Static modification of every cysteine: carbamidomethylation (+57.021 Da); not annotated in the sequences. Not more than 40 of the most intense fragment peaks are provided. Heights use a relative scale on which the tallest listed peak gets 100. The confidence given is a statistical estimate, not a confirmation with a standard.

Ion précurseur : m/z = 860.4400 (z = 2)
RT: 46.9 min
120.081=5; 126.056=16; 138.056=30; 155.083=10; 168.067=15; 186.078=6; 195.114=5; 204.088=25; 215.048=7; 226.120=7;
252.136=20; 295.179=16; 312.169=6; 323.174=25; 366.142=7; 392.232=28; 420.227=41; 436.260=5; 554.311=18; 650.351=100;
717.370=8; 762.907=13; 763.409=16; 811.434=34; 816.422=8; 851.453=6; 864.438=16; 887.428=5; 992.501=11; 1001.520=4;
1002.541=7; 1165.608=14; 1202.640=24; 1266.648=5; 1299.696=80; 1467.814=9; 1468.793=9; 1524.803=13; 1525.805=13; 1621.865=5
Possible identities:
- PPGPAPPLQFYPQGPR via the M+1 peak, 90%
PTMs: none
Calculated mass: 1717.8940 Da
Matched intensity: 77%
Backbone bonds with an ion: 9 of 15
Protein match: Amine oxidase [copper-containing] 3 (AOC3, Q16853)
Residues: 307-322
Species: Homo sapiens
Precursor neutral mass: 1718.865 Da (M+1 peak)
Matched peaks: imm(F) (120.081); int PG (155.083); b(2)+ (195.114); int PQ (226.120); b(3)+ (252.136); y(3)-NH3+ (312.169); int PGPA (323.174); a(5)+ (392.232); b(5)+ (420.227); int PPLQ (436.260); y(5)+ (554.311); y(11)++ (650.351); y(6)+ (717.370); y(14)++ (762.907); y(14)++ isotope (763.409); y(15)++ (811.434); parent-NH3++ (851.453); y(7)+ (864.438); y(8)+ (992.501); b(10)+ (1002.541); b(11)+ (1165.608); y(10)+ (1202.640); y(11)+ (1299.696); y(14)+ (1524.803); y(14)+ isotope (1525.805); y(15)+ (1621.865)

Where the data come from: The sample material stems from Homo sapiens. Ions fragmented via HCD.